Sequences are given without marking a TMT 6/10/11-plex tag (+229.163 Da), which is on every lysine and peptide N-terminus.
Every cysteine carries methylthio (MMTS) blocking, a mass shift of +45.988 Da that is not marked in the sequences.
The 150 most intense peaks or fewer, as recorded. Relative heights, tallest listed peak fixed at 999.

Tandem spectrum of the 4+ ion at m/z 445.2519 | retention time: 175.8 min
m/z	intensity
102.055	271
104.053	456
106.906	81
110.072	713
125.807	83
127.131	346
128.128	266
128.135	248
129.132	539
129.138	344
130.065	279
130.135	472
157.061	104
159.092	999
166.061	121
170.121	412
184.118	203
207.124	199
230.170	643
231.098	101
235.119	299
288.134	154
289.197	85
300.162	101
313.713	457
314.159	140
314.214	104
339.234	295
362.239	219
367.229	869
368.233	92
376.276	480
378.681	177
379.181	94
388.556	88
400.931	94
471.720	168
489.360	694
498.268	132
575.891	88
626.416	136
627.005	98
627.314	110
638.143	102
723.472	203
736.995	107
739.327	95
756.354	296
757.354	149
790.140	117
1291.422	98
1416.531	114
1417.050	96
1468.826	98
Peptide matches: {"HMEEWIPHLK": "very high"}
Mods: only the fixed ones
Formula: C77[13C]8H130N18[15N]2O19S
Precursor error: +1.9 ppm
Intensity explained: 80%
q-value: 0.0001
Residues the ladder does not order: none
Explained peaks: 102.055 (imm. E), 104.053 (imm. M), 110.072 (imm. H), 127.131 (reporter), 128.128 (reporter), 128.135 (reporter), 129.132 (reporter), 129.138 (reporter), 130.135 (reporter), 159.092 (imm. W), 184.118 (b1++), 207.124 (int PH-CO), 230.170 (tag ion), 235.119 (int PH), 313.713 (y3++), 314.159 (b3++), 314.214 (y3++ 13C), 339.234 (a1), 362.239 (y4++), 367.229 (b1), 368.233 (b1 13C), 376.276 (y1), 378.681 (b4++), 379.181 (b4++ 13C), 471.720 (b5++), 489.360 (y2), 498.268 (b2), 626.416 (y3), 627.314 (b3), 723.472 (y4), 756.354 (b4), 757.354 (b4 13C)

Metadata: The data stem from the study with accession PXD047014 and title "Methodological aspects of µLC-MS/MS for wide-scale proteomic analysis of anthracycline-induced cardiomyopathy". The origin of the sample is Oryctolagus cuniculus. Conditions of this sample: strain: New Zealand White; material: left ventricular myocardium; tmt channels: daunorubicin-treated and saline control, 3 animals each. Digestion was done with trypsin. Spectra from Q Exactive, fragmentation method HCD.